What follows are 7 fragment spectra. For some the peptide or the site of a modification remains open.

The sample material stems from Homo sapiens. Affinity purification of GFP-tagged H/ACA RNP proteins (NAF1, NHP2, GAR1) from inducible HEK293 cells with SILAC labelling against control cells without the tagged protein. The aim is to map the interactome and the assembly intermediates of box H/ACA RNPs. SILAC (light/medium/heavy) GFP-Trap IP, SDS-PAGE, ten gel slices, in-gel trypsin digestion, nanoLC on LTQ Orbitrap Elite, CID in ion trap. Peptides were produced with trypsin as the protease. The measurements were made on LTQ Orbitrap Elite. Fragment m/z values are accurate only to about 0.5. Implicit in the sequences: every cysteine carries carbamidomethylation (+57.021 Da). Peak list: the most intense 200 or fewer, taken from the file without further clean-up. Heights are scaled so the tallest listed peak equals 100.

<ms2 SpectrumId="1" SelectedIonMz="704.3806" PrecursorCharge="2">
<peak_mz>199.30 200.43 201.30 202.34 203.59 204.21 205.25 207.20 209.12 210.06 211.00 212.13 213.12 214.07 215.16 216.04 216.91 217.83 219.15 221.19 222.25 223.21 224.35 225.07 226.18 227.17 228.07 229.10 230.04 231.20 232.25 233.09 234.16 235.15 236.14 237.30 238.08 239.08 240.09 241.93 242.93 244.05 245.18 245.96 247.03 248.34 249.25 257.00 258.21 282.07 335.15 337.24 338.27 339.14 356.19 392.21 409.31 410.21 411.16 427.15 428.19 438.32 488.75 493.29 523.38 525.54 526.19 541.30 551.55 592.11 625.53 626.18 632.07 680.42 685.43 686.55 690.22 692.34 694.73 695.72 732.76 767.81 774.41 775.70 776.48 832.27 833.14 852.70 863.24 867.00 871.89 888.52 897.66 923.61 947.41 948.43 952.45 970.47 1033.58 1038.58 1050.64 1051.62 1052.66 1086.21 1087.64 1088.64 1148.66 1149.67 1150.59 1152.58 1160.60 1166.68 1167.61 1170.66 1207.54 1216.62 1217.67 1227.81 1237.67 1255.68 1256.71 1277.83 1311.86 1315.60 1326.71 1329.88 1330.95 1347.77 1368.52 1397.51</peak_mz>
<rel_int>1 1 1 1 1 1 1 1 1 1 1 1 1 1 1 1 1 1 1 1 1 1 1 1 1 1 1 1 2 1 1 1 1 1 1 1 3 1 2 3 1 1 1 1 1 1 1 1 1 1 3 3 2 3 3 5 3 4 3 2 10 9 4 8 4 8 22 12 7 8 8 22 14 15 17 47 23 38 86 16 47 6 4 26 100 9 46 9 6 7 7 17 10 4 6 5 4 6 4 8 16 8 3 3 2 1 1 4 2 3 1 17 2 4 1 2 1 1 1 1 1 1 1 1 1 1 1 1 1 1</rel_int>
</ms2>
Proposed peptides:
1. IQQDADSVITVGR(+6) - likely
Peak annotations: 238.08: y2, 337.24: y3, 438.32: y4, 551.55: y5, 852.70: y8, 923.61: y9, 1038.58: y10, 1166.68: y11, 970.47: b9, 1170.66: b11, 1149.67: y11-NH3, 952.45: b9-H2O, 1152.58: b11-H2O, 1150.59: y11-NH3 M+1, 1167.61: y11 M+1

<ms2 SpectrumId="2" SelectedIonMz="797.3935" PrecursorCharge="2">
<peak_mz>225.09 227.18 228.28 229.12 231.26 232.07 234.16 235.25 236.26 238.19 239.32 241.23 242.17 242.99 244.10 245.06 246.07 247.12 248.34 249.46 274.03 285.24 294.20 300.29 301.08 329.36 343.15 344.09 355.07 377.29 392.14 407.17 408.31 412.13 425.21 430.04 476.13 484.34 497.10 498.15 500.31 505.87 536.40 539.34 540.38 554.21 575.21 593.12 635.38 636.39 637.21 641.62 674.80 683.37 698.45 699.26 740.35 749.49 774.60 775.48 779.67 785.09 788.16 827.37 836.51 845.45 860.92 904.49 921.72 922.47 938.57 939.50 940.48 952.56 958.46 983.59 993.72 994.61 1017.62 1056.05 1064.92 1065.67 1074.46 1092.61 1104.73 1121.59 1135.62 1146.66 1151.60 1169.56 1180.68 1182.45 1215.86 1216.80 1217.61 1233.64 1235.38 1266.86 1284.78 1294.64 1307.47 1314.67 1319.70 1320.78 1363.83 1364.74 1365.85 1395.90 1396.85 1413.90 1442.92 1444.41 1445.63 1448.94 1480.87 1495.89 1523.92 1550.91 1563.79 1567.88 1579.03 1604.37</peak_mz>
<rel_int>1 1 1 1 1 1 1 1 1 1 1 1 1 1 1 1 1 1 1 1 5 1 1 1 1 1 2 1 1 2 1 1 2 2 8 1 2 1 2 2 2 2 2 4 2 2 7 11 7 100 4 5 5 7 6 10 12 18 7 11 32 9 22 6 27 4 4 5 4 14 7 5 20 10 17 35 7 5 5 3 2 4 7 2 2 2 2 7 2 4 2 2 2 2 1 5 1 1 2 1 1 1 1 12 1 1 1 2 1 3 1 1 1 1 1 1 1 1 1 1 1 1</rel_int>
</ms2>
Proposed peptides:
1. SWSSYFSLPNPFR(+6) - confident
Peak annotations: 425.21: y3, 539.34: y4, 636.39: y5, 749.49: y6, 836.51: y7, 983.59: y8, 1146.66: y9, 1233.64: y10, 1320.78: y11, 274.03: b2, 845.45: b7, 958.46: b8, 1169.56: b10, 740.35: b6-H2O, 827.37: b7-H2O, 940.48: b8-H2O, 1151.60: b10-H2O, 788.16: p-H2O²⁺, 637.21: y5 M+1

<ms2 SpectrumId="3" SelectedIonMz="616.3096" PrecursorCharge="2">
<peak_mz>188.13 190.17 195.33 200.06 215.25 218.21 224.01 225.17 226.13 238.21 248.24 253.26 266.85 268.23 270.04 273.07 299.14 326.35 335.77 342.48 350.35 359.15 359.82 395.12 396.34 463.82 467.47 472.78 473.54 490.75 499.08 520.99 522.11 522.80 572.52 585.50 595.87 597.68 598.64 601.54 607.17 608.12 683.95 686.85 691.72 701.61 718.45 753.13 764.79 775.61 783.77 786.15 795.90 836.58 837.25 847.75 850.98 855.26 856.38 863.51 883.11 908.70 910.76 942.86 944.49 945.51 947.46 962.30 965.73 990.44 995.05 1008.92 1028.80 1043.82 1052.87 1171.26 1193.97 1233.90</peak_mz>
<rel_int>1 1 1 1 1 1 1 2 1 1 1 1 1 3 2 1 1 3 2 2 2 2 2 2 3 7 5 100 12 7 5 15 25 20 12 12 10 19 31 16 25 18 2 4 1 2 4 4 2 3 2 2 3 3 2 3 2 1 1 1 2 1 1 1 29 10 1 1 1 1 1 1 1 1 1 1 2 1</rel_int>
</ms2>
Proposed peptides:
1. TSVPENHAQSR(+6) - confident
Peak annotations: 268.23: y2, 396.34: y3, 467.47: y4, 718.45: y6, 944.49: y8, 472.78: y8²⁺, 836.58: b8, 463.82: y8-H2O²⁺, 270.04: b3-H2O, 607.17: p-H2O²⁺, 945.51: y8 M+1

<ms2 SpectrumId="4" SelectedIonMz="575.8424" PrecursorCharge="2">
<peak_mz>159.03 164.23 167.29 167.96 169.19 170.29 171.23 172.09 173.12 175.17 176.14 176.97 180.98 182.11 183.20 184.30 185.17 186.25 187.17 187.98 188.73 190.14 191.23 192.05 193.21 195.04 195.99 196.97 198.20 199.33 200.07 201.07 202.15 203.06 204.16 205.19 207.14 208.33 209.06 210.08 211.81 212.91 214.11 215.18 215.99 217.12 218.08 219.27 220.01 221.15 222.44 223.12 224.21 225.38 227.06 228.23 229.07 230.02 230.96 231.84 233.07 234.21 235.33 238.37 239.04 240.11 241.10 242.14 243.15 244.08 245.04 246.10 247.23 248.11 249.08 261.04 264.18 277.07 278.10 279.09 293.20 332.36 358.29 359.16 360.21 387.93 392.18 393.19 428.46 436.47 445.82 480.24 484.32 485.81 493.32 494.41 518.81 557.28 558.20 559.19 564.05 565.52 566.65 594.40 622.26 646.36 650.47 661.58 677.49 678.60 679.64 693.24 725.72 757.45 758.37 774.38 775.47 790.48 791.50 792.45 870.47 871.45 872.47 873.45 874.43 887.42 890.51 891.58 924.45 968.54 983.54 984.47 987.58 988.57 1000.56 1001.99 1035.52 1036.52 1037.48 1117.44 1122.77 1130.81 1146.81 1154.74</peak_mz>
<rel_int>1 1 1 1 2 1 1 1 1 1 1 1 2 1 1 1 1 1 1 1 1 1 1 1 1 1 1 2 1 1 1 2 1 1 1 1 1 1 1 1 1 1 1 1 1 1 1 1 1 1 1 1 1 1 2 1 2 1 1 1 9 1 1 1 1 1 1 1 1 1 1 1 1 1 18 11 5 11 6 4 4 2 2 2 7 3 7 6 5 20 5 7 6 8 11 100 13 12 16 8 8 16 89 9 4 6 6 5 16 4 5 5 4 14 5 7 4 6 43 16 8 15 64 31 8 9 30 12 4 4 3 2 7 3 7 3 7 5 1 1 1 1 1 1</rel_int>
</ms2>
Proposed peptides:
1. YPVNSVNILK(+4) - confident
Peak annotations: 264.18: y2, 677.49: y6, 791.50: y7, 890.51: y8, 445.82: y8²⁺, 987.58: y9, 494.41: y9²⁺, 261.04: b2, 887.42: b8, 1000.56: b9, 359.16: y3-H2O, 872.47: y8-H2O, 757.45: b7-NH3, 870.47: b8-NH3, 983.54: b9-NH3, 233.07: a2, 566.65: p-H2O²⁺, 678.60: y6 M+1, 758.37: b7-NH3 M+1, 792.45: y7 M+1, 873.45: y8-H2O M+1, 891.58: y8 M+1, 984.47: b9-NH3 M+1, 988.57: y9 M+1

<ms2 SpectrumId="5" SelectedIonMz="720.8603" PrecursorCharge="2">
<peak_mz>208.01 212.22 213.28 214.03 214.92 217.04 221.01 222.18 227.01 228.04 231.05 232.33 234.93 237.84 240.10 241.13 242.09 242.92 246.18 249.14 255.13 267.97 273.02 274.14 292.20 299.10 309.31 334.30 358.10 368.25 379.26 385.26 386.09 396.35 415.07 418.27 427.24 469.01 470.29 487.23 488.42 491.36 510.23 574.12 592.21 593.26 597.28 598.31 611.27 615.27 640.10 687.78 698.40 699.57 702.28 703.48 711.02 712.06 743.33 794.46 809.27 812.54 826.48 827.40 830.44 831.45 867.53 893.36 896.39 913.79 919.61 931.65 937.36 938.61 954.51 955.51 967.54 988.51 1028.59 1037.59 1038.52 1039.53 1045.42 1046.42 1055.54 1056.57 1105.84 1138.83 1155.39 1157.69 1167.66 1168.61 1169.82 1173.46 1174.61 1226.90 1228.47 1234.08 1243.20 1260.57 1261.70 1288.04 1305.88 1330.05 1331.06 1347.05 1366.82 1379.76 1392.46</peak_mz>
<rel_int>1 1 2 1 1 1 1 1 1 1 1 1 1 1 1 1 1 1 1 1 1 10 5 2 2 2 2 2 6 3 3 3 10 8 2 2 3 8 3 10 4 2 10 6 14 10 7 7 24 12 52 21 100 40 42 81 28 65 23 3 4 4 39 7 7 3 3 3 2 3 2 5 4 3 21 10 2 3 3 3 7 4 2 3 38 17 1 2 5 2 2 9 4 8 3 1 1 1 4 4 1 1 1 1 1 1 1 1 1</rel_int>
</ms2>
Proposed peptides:
1. GSQITQQSTNQSR(+6) - confident
Peak annotations: 267.97: y2, 396.35: y3, 510.23: y4, 611.27: y5, 698.40: y6, 826.48: y7, 954.51: y8, 1055.54: y9, 1168.61: y10, 273.02: b3, 386.09: b4, 487.23: b5, 615.27: b6, 743.33: b7, 830.44: b8, 1045.42: b10, 1173.46: b11, 1260.57: b12, 379.26: y3-NH3, 809.27: y7-NH3, 937.36: y8-NH3, 1037.59: y9-H2O, 1038.52: y9-NH3, 368.25: b4-H2O, 470.29: b5-NH3, 597.28: b6-H2O, 598.31: b6-NH3, 812.54: b8-H2O, 1155.39: b11-H2O, 358.10: a4, 469.01: b5-H2O or y8-H2O²⁺, 712.06: p-H2O²⁺, 488.42: b5 M+1, 699.57: y6 M+1, 827.40: y7 M+1, 831.45: b8 M+1, 955.51: y8 M+1, 1039.53: y9-NH3 M+1, 1056.57: y9 M+1, 1174.61: b11 M+1, 1261.70: b12 M+1

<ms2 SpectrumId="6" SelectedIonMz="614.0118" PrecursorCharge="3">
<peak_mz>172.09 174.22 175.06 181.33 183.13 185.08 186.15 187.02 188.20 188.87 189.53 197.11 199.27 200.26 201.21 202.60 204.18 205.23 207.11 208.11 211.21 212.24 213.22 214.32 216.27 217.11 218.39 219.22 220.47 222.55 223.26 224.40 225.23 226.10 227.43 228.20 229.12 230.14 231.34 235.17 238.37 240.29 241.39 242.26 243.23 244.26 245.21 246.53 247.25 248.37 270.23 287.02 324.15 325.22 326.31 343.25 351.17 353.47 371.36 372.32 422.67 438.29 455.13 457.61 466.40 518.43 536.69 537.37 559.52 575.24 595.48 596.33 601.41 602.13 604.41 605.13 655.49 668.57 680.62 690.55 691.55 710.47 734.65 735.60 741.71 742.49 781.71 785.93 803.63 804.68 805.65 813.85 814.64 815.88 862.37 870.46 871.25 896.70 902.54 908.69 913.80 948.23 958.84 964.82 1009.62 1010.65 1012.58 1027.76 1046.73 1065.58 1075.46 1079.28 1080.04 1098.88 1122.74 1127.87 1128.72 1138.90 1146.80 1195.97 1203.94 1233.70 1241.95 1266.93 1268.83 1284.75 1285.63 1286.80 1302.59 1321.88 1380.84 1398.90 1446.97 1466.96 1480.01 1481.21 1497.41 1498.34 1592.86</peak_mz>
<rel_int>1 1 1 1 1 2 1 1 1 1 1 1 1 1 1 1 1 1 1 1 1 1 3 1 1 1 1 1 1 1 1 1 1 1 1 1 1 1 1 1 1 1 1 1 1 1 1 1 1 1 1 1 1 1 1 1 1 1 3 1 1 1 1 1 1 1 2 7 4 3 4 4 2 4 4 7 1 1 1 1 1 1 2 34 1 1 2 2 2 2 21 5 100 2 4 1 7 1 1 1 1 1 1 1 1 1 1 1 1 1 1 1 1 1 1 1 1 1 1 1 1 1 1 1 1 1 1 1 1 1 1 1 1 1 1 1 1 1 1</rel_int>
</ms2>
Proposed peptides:
1. VLGTPVETIELTEDR(+6)R(+6) - probable
Peak annotations: 735.60: y12²⁺, 785.93: y13²⁺, 814.64: y14²⁺, 871.25: y15²⁺, 213.22: b2, 371.36: b4, 805.65: y14-H2O²⁺, 185.08: a2, 372.32: b4 M+1

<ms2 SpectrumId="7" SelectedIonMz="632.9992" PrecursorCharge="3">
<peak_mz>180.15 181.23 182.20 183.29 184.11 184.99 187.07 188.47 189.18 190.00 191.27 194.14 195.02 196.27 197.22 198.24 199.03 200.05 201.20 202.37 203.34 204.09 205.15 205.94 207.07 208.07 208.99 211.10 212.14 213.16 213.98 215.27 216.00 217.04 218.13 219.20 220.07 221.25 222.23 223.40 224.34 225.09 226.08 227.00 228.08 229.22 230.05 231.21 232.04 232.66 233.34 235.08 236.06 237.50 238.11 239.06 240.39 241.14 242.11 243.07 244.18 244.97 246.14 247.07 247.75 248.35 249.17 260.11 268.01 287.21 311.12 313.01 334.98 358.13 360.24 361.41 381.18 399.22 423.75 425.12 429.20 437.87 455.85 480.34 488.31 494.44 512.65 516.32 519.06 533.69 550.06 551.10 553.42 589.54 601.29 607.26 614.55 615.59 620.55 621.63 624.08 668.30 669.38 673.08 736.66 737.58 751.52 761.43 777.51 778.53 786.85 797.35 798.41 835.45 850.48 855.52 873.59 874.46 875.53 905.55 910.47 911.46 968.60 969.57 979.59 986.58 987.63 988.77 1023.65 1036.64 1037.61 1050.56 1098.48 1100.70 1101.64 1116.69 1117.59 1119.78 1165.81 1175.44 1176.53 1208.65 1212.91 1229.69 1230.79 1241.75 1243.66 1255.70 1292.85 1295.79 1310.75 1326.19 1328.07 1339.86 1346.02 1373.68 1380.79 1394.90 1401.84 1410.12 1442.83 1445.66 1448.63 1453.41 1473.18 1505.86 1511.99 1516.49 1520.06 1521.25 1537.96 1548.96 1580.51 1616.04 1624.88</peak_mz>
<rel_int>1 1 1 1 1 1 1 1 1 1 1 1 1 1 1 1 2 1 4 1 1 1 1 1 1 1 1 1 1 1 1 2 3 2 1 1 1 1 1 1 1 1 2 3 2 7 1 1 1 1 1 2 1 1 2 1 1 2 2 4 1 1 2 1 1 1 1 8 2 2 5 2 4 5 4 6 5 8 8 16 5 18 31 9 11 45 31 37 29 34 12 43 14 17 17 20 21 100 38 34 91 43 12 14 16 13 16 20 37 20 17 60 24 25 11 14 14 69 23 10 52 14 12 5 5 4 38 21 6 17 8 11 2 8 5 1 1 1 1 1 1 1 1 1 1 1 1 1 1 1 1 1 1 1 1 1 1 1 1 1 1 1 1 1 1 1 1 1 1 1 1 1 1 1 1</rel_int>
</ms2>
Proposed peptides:
1. K(+4)LEEEQIILEDQNCK(+4) - confident
Peak annotations: 311.12: y2, 425.12: y3, 553.42: y4, 668.30: y5, 797.35: y6, 399.22: y6²⁺, 910.47: y7, 455.85: y7²⁺, 1023.65: y8, 512.65: y8²⁺, 246.14: b2, 761.43: b6, 381.18: b6²⁺, 874.46: b7, 437.87: b7²⁺, 987.63: b8, 494.44: b8²⁺, 1100.70: b9, 551.10: b9²⁺, 615.59: b10²⁺, 673.08: b11²⁺, 736.66: b12²⁺, 229.22: b2-NH3, 669.38: y5 M+1, 798.41: y6 M+1, 875.53: b7 M+1, 911.46: y7 M+1, 988.77: b8 M+1, 1101.64: b9 M+1